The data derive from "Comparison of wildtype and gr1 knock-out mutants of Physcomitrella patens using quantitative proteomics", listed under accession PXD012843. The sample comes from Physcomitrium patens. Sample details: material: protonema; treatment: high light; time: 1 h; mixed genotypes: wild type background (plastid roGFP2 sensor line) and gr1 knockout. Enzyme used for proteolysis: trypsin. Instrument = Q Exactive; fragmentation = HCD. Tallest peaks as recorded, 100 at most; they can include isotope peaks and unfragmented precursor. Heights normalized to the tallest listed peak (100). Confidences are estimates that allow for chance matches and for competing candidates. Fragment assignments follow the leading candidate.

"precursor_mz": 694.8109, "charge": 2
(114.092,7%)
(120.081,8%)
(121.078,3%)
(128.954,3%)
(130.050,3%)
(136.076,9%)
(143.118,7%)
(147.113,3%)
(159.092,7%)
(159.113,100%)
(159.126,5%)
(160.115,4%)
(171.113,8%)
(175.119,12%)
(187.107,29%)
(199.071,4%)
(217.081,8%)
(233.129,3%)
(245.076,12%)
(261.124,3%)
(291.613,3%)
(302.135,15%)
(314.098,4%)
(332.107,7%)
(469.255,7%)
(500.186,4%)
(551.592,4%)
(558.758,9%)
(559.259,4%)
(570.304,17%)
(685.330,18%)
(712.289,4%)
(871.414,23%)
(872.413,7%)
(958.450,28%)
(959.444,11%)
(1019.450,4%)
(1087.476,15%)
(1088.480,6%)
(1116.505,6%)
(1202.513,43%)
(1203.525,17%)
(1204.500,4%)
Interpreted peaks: 175.119 [y1], 469.255 [y3], 570.304 [y4], 685.330 [y5], 871.414 [y6], 958.450 [y7], 1087.476 [y8], 1202.513 [y9], 187.107 [b2], 302.135 [b3], 159.113 [a2], 199.071 [ES-H2O internal], 217.081 [ES internal], 245.076 [DE internal], 314.098 [DES-H2O internal], 332.107 [DES internal], 120.081 [imm F], 159.092 [imm W], 160.115 [a2 iso1], 872.413 [y6 iso1], 1088.480 [y8 iso1], 1203.525 [y9 iso1]
Rank 1: SVDESWDTFFR, 99%
Modified residues: none
Chemical formula: C63H85N15O21
Theoretical neutral mass: 1387.6044 Da
Error: +2.0 ppm
Intensity explained: 79%
Backbone bonds with an ion: 8 of 10
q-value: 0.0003
Organism: Physcomitrium patens
Observed mass: 1387.607 Da
Residues the ladder does not order: S1-V2